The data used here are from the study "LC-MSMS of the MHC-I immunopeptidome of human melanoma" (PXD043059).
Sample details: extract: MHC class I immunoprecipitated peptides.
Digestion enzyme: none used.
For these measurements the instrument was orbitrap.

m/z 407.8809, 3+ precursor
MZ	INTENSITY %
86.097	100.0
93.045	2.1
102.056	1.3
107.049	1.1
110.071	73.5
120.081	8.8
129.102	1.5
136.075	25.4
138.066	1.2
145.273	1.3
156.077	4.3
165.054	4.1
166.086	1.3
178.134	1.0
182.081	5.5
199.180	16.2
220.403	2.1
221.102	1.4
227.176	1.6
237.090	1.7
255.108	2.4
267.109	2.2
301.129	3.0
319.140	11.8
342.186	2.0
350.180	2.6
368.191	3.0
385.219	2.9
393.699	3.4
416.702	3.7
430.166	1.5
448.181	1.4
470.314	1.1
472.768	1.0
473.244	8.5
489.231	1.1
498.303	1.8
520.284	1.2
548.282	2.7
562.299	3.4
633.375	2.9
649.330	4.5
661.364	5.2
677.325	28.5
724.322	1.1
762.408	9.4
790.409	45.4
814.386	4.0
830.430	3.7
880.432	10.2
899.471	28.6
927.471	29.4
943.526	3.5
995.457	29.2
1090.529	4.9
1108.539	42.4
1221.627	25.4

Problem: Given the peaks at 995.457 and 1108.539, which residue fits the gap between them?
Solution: A gap of 113.082 fits leucine or isoleucine (L/I), residue mass 113.084.

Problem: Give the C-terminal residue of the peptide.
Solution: That is tyrosine (Y).

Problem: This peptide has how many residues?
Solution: 9 amino acid residues.

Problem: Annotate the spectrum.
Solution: [(182.081, "y1"), (319.140, "y2"), (448.181, "y3"), (724.322, "y5"), (880.432, "y6"), (995.457, "y7"), (1108.539, "y8"), (227.176, "b2"), (498.303, "b4"), (301.129, "y2-H2O"), (489.231, "y7-H2O²⁺"), (1090.529, "y8-H2O"), (199.180, "a2"), (1221.627, "precursor"), (267.109, "int EH"), (385.219, "int LDR"), (548.282, "int DRLY"), (562.299, "int RLYE"), (86.097, "imm L/I"), (102.056, "imm E"), (110.071, "imm H"), (136.075, "imm Y")]

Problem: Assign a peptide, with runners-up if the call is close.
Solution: LLDRLYEHY
Probability correct: 99%

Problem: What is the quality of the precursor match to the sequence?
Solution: Theory gives m/z 407.8803; the error is then +1.6 ppm.

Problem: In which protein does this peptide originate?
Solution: Probable helicase with zinc finger domain (HELZ, P42694), residues 844 to 852.

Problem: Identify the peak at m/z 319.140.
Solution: What appears at m/z 319.140 is y2, namely the last 2 residues (HY), charge 1+.

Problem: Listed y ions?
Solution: y1, y2, y3, y5, y6, y7 and y8.